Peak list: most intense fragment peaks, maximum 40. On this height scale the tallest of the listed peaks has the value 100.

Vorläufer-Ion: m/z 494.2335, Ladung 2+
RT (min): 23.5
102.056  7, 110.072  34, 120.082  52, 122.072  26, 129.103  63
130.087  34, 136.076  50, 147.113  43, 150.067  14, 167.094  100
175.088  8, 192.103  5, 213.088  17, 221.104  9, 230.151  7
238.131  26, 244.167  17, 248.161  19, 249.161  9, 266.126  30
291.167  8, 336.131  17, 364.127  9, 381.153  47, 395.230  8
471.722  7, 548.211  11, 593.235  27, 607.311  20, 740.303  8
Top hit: (cam)-HADPDFTK
Confidence: tentative
Other candidates: H(cam)ADPDFTK [doubtful]
The fragments leave the site open.
Precursor neutral mass: 986.452 Da
Annotated peaks under the best match: y(1)+ at 147.113, y(2)+ at 248.161, y(3)+ at 395.230, y(5)+ at 607.311, b(2)+ at 266.126, b(3)+ at 381.153, b(5)+ at 593.235, b(6)+ at 740.303, y(1)-H2O+ at 129.103, y(1)-NH3+ at 130.087, y(2)-H2O+ at 230.151, a(1)+ at 167.094, a(2)+ at 238.131, int DP at 213.088, imm H at 110.072, imm F at 120.082

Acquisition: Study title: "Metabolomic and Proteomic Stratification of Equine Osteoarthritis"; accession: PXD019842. The sample material stems from Equus caballus. Sample conditions: material: synovial fluid; extract: ProteoMiner depleted. The protease used was trypsin. Instrument: Q Exactive.